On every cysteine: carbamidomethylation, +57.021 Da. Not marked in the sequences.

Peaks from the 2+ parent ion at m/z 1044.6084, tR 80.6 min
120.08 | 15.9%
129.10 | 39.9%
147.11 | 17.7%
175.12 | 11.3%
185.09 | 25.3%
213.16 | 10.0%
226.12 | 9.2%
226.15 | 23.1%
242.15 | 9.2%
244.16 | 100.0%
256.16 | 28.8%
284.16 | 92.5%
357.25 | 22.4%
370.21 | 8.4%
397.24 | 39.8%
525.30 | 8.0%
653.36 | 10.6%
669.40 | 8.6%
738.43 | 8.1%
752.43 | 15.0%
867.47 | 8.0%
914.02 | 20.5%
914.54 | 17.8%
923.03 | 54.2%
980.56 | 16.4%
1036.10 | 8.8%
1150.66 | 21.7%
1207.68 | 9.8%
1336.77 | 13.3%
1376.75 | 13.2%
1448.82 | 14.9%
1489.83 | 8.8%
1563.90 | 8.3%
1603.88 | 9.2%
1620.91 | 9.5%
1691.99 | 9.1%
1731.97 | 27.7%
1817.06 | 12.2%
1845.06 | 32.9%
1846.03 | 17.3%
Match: (+42.01)-AAVLQQVLERPELNKLPK (99%)
Formula: C94H162N26O27 | Calculated monoisotopic mass: 2087.2103 Da | Precursor error: -3.8 ppm | Explained intensity: 80% | Neutral mass: 2087.202 Da | Residues whose order the peaks leave open: A1-A2, L8-R10, P11-E12
Peak identities: y(1)-H2O+ (129.10); y(1)+ (147.11); b(2)+ (185.09); int(VL) (213.16); y(2)-H2O+ (226.15); int(LQ) (242.15); y(2)+ (244.16); a(3)+ (256.16); b(3)+ (284.16); y(3)+ (357.25); int(LQQ) (370.21); b(4)+ (397.24); b(5)+ (525.30); b(6)+ (653.36); b(7)+ (752.43); b(16)-H2O++ (914.02); b(16)++ (923.03); parent-NH3++ (1036.10); b(10)+ (1150.66); b(12)+ (1376.75); b(13)+ (1489.83); b(14)+ (1603.88); y(14)+ (1691.99); b(15)+ (1731.97); a(16)+ (1817.06); b(16)+ (1845.06)

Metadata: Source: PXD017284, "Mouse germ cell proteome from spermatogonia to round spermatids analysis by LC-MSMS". Source organism: Mus musculus. Sample details: material: male germ cells; fraction: fraction 5. Peptides were generated by digestion with trypsin. The mass spectrometer used was Q Exactive HF, with HCD as the fragmentation method.